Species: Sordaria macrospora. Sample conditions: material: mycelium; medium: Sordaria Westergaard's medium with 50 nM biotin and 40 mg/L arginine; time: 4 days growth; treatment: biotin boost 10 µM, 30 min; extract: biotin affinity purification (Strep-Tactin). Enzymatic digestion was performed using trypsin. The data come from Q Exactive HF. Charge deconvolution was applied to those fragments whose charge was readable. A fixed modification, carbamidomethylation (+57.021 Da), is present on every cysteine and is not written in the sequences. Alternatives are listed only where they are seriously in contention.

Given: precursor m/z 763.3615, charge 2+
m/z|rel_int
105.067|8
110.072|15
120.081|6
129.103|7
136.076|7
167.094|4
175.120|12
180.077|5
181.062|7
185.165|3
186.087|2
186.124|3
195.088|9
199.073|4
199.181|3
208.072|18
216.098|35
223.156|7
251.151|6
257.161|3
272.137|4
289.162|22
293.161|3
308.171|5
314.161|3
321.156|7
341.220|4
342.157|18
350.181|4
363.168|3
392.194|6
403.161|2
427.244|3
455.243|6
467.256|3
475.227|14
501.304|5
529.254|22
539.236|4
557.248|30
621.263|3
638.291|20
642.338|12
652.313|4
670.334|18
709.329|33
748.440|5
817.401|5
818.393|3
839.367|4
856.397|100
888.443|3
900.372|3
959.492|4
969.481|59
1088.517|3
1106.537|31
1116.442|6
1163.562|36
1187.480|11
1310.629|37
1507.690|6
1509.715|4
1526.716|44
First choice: SQFGHIFAYGENR
Confidence in the match: 0.99
Calculated monoisotopic mass: 1524.7110 Da | Precursor mass error: -1.7 ppm | Bond coverage: 10 of 12 | Protein match: Biotin carboxylase (SMACR_09567, A0A8S8ZG96) | Protein positions: 496-508 | Organism: Sordaria macrospora | Measured neutral mass: 1524.708 Da | Cleavage: one end was not made by the enzyme
Identified fragments: 175.120 is y1; 289.162 is y2; 475.227 is y4; 638.291 is y5; 709.329 is y6; 856.397 is y7; 969.481 is y8; 1106.537 is y9; 1163.562 is y10; 1310.629 is y11; 216.098 is b2; 363.168 is b3; 557.248 is b5; 670.334 is b6; 817.401 is b7; 888.443 is b8; 272.137 is y2-NH3; 621.263 is y5-NH3; 839.367 is y7-NH3; 199.073 is b2-NH3; 403.161 is b4-NH3; 539.236 is b5-H2O; 529.254 is a5; 642.338 is a6; 167.094 is internal-GH-CO; 195.088 is internal-GH; 223.156 is internal-HI-CO; 251.151 is internal-HI; 308.171 is internal-GHI; 342.157 is internal-FGH; 455.243 is internal-FGHI; 110.072 is immonium H; 120.081 is immonium F; 136.076 is immonium Y